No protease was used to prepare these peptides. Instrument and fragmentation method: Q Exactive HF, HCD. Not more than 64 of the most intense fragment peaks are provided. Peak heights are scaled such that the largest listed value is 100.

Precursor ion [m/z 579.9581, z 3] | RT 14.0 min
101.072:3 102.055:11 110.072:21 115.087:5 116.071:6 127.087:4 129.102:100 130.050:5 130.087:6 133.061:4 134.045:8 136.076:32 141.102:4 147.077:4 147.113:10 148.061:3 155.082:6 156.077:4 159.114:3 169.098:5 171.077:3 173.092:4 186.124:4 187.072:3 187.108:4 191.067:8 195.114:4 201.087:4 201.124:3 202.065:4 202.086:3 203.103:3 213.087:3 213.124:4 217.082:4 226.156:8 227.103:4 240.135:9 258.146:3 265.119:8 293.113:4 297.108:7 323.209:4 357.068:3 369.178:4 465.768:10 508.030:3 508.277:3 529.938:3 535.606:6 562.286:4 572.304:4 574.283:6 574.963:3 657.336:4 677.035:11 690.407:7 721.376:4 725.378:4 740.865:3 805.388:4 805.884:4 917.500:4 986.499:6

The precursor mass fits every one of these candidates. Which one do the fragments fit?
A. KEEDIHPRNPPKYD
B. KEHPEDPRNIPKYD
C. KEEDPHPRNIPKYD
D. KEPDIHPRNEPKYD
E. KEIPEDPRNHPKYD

Final answer: A, KEEDIHPRNPPKYD.

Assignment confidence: 0.99
Peak identities:
134.05 → y1+
297.11 → y2+
986.50 → y8+
562.29 → y9++
740.87 → y12++
805.39 → y13++
258.15 → b2+
657.34 → b11++
721.38 → b12++
240.14 → b2-H2O+
369.18 → b3-H2O+
574.28 → p-NH3+++
323.21 → internal PPK
690.41 → internal PRNPPK
102.06 → Imm-E
110.07 → Imm-H
136.08 → Imm-Y
805.88 → y13++ iso1